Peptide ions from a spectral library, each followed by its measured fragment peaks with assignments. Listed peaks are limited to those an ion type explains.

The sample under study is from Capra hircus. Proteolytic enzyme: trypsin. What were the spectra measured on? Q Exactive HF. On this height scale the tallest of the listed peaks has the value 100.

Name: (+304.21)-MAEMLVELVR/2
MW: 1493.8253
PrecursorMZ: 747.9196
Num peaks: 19
102.06 14 Imm-E
104.05 20 Imm-M
158.09 19 y1-17
175.12 100 y1
257.16 18 y2-17
332.13 27 int AEM
387.27 43 y3
408.25 12 a1
436.25 51 b1
615.39 19 y5
636.33 32 b3
728.47 23 y6
767.37 35 b4
859.51 31 y7
880.46 30 b5
979.52 17 b6
988.54 23 y8
1059.59 71 y9
1108.58 17 b7
Reliability: 99%